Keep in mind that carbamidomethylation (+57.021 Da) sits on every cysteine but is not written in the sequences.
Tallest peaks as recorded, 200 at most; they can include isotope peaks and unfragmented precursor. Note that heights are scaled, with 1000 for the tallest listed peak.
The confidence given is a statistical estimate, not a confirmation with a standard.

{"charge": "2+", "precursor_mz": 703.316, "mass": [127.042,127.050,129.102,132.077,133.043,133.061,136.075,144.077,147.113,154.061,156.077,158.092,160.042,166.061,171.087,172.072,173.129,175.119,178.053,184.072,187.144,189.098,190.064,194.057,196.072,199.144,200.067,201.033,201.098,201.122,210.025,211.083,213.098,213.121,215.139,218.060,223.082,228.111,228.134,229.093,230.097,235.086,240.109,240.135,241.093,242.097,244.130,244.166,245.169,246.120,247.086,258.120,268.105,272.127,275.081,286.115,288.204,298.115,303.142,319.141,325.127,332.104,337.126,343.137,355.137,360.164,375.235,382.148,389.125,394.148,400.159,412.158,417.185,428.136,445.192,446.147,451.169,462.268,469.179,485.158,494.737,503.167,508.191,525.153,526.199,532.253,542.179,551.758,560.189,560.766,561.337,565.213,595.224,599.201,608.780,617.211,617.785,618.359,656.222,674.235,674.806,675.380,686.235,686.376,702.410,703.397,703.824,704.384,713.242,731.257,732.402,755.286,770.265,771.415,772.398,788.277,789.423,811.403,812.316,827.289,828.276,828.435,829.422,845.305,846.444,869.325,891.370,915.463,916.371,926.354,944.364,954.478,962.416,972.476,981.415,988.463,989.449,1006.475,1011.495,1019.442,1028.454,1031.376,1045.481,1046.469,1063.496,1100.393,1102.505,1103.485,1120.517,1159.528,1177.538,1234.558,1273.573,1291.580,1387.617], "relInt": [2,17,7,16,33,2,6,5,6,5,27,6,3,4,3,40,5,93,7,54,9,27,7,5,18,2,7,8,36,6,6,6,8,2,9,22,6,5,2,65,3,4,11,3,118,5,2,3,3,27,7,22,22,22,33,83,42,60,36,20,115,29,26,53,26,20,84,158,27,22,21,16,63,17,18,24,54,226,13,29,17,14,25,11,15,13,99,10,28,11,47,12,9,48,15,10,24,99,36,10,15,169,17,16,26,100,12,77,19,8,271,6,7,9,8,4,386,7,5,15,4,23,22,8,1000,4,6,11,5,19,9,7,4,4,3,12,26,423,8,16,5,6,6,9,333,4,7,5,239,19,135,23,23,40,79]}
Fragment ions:
* 175.119 = y1 +R
* 288.204 = y2 +L
* 375.235 = y3 +S
* 462.268 = y4 +S
* 561.337 = y5 +V
* 618.359 = y6 +G
* 675.380 = y7 +G
* 732.402 = y8 +G
* 789.423 = y9 +G
* 846.444 = y10 +G
* 1006.475 = y11 +C
* 1063.496 = y12 +G
* 532.253 = y12(2+)
* 1120.517 = y13 +G
* 560.766 = y13(2+)
* 1177.538 = y14 +G
* 1234.558 = y15 +G
* 617.785 = y15(2+)
* 1291.580 = y16 +G
* 674.806 = y17(2+) +G
* 172.072 = b3 +GGG
* 229.093 = b4 +G
* 286.115 = b5 +G
* 343.137 = b6 +G
* 400.159 = b7 +G
* 560.189 = b8 +C
* 617.211 = b9 +G
* 674.235 = b10 +G
* 731.257 = b11 +G
* 788.277 = b12 +G
* 845.305 = b13 +G
* 944.364 = b14 +V
* 158.092 = y1-NH3
* 771.415 = y9-H2O
* 772.398 = y9-NH3
* 828.435 = y10-H2O
* 829.422 = y10-NH3
* 988.463 = y11-H2O
* 989.449 = y11-NH3
* 494.737 = y11-H2O(2+)
* 1045.481 = y12-H2O
* 1046.469 = y12-NH3
* 1102.505 = y13-H2O
* 1103.485 = y13-NH3
* 551.758 = y13-H2O(2+)
* 1159.528 = y14-H2O
* 608.780 = y15-H2O(2+)
* 1273.573 = y16-H2O
* 154.061 = b3-H2O
* 211.083 = b4-H2O
* 268.105 = b5-H2O
* 325.127 = b6-H2O
* 382.148 = b7-H2O
* 542.179 = b8-H2O
* 599.201 = b9-H2O
* 656.222 = b10-H2O
* 713.242 = b11-H2O
* 770.265 = b12-H2O
* 827.289 = b13-H2O
* 926.354 = b14-H2O
* 144.077 = a3
* 201.098 = a4
* 258.120 = a5
* 916.371 = a14
* 173.129 = SL-CO internal
* 190.064 = GC-CO internal
* 201.122 = SL internal
* 218.060 = GC internal
* 244.130 = GVS internal
* 275.081 = GGC internal
* 332.104 = GGGC internal
* 133.043 = immonium C(cam)
* 230.097 = b4 13C
Match: GGGGGGGCGGGGGVSSLR
Est. probability: 0.99
Modifications: only the fixed ones; Elemental formula: C52H88N22O22S; Theoretical neutral mass: 1404.6164 Da; Explained intensity: 77%; Protein match: Keratin, type I cytoskeletal 10 (KRT10, P13645); Peptide ends: one end was not made by the enzyme

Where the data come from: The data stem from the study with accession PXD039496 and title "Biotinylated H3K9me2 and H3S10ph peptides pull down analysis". The sample under study is from Mus musculus. Mouse spermatogonial stem cells were differentiated in vitro for 48 h by co-culture with testicular somatic cells, and lysates were used for pull-down with biotinylated histone H3 peptides. Unmodified H3, H3K9me2 and H3S10ph peptide baits (three replicates each) were compared to identify modification-specific binding proteins. Sample details: strain: EGFP-SSC cell line; material: spermatogonial stem cell lysate; time: 48 h differentiation co-culture; extract: biotin-streptavidin peptide pull-down, on-bead digest. Cleaved with trypsin. Spectra were acquired on Orbitrap Fusion Lumos. Where isotope peaks gave a fragment's charge, it was converted to its singly charged m/z.